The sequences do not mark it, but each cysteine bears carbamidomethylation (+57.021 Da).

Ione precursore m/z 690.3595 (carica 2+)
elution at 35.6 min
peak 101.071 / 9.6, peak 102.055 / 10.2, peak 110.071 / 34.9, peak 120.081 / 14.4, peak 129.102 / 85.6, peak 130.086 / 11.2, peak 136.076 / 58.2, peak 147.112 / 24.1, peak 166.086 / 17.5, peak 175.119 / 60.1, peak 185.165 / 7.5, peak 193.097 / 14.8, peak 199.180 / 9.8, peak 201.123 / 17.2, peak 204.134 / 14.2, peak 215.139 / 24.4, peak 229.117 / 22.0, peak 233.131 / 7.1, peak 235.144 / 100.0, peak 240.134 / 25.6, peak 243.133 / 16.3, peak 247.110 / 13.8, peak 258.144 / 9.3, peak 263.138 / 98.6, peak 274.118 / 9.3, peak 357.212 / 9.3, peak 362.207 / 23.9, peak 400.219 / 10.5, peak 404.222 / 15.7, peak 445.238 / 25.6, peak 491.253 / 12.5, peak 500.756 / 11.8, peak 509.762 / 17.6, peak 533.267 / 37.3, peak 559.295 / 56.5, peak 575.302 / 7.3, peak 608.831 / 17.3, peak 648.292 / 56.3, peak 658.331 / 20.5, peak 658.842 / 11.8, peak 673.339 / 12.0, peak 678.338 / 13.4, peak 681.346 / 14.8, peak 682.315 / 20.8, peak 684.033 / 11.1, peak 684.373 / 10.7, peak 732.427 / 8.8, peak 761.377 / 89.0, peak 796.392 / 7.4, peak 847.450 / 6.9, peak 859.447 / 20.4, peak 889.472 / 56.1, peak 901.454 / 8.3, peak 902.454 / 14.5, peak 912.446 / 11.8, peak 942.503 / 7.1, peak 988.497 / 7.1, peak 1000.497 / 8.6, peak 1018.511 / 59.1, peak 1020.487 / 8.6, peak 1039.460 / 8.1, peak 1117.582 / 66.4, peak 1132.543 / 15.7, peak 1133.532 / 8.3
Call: YVVEKLDEATGR
Confidence: confident
Alternative assignments: none in contention
Molecular formula: C60H98N16O21
Calculated mass: 1378.7092 Da
Bonds covered: 9 of 11
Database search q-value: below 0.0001
Neutral mass: 1378.704 Da
Fragment matches:
peak 101.071 / 9.6 (?), peak 102.055 / 10.2 (imm(E)), peak 110.071 / 34.9 (?), peak 120.081 / 14.4 (?), peak 129.102 / 85.6 (?), peak 130.086 / 11.2 (?), peak 136.076 / 58.2 (imm(Y)), peak 147.112 / 24.1 (?), peak 166.086 / 17.5 (?), peak 175.119 / 60.1 (y(1)), peak 185.165 / 7.5 (?), peak 193.097 / 14.8 (?), peak 199.180 / 9.8 (?), peak 201.123 / 17.2 (internal VE-CO), peak 204.134 / 14.2 (?), peak 215.139 / 24.4 (?), peak 229.117 / 22.0 (internal VE), peak 233.131 / 7.1 (?), peak 235.144 / 100.0 (a(2)), peak 240.134 / 25.6 (internal EK-H2O), peak 243.133 / 16.3 (?), peak 247.110 / 13.8 (?), peak 258.144 / 9.3 (internal EK), peak 263.138 / 98.6 (b(2)), peak 274.118 / 9.3 (?), peak 357.212 / 9.3 (internal VEK), peak 362.207 / 23.9 (b(3)), peak 400.219 / 10.5 (?), peak 404.222 / 15.7 (y(4)), peak 445.238 / 25.6 (y(8)²⁺), peak 491.253 / 12.5 (b(4)), peak 500.756 / 11.8 (y(9)-H2O²⁺), peak 509.762 / 17.6 (y(9)²⁺), peak 533.267 / 37.3 (y(5)), peak 559.295 / 56.5 (y(10)²⁺), peak 575.302 / 7.3 (?), peak 608.831 / 17.3 (y(11)²⁺), peak 648.292 / 56.3 (y(6)), peak 658.331 / 20.5 (?), peak 658.842 / 11.8 (?), peak 673.339 / 12.0 (?), peak 678.338 / 13.4 (?), peak 681.346 / 14.8 (?), peak 682.315 / 20.8 (?), peak 684.033 / 11.1 (?), peak 684.373 / 10.7 (?), peak 732.427 / 8.8 (b(6)), peak 761.377 / 89.0 (y(7)), peak 796.392 / 7.4 (?), peak 847.450 / 6.9 (b(7)), peak 859.447 / 20.4 (?), peak 889.472 / 56.1 (y(8)), peak 901.454 / 8.3 (?), peak 902.454 / 14.5 (?), peak 912.446 / 11.8 (?), peak 942.503 / 7.1 (?), peak 988.497 / 7.1 (?), peak 1000.497 / 8.6 (y(9)-H2O), peak 1018.511 / 59.1 (y(9)), peak 1020.487 / 8.6 (?), peak 1039.460 / 8.1 (?), peak 1117.582 / 66.4 (y(10)), peak 1132.543 / 15.7 (?), peak 1133.532 / 8.3 (?)

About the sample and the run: The sample under study is from Nasonia vitripennis. The protease here was trypsin. The mass spectrometer was Q Exactive HF.